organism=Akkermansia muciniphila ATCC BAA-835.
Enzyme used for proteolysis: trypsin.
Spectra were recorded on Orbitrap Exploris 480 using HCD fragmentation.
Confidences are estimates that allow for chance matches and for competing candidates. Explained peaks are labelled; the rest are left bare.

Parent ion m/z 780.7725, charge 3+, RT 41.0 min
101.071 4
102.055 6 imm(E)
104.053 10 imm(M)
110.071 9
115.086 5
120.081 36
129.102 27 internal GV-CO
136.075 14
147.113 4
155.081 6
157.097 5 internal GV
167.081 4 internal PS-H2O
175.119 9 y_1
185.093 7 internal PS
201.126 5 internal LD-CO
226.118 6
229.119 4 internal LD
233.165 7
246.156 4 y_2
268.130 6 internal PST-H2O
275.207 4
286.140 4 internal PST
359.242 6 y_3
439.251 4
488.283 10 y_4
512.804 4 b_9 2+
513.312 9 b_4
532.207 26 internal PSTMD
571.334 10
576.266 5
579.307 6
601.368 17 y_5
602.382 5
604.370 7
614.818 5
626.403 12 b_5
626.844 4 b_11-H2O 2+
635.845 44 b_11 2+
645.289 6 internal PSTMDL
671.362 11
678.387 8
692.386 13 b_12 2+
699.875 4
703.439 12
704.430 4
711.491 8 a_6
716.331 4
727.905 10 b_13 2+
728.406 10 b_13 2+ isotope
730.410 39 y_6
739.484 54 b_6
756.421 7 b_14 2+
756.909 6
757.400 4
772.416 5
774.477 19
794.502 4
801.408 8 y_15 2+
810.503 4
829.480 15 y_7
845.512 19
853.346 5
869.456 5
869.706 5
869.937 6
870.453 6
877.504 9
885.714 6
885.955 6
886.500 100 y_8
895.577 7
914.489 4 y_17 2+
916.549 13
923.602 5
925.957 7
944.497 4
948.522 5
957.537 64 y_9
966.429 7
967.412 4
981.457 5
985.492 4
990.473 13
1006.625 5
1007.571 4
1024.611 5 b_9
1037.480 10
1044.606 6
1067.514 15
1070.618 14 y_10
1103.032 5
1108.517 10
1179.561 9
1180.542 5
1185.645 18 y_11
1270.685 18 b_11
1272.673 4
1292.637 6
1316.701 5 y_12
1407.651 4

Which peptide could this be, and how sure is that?
KRLDIIPSTMDLAGVEIELAR (prob. 99%)

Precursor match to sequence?
The error is +3.2 ppm relative to the theoretical m/z of 780.7700.

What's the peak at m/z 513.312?
m/z 513.312 = b_4; the first 4 residues (KRLD), charge 1+.

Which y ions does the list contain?
y1, y2, y3, y4, y5, y6, y7, y8, y9, y10, y11, y12, y15 and y17.